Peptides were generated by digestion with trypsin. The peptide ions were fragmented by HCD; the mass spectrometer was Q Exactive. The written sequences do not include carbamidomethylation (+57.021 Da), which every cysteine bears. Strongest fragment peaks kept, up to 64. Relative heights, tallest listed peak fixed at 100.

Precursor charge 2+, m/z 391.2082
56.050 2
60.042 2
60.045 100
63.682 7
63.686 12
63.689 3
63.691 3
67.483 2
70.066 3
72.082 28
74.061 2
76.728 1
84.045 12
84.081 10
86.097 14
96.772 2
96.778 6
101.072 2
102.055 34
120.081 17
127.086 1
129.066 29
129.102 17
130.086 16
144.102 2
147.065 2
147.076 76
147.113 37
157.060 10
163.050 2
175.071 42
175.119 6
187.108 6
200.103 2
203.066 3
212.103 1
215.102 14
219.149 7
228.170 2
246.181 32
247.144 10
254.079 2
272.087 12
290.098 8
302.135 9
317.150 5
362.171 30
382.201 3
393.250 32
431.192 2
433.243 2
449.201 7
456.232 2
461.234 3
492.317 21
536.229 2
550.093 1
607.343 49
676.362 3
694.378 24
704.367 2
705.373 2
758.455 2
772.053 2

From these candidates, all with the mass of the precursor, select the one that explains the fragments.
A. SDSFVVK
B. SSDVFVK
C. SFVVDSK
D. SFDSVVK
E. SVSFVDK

Answer: B
A count of matched b and y ions gives 7 for A, 9 for B, 3 for C, 4 for D and 3 for E.

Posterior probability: 0.99
Matched peaks:
60.045,a1
72.082,immonium V
84.081,immonium K-NH3
120.081,immonium F
129.102,y1-H2O
130.086,y1-NH3
147.076,a2
147.113,y1
157.060,b2-H2O
175.071,b2
187.108,DV-CO internal
203.066,SD internal
215.102,DV internal
219.149,VF-CO internal
228.170,y2-H2O
246.181,y2
247.144,VF internal
272.087,b3-H2O
290.098,b3
302.135,SDV internal
362.171,DVF internal
382.201,p-H2O²⁺
393.250,y3
449.201,SDVF internal
492.317,y4
536.229,b5
607.343,y5
676.362,y6-H2O
694.378,y6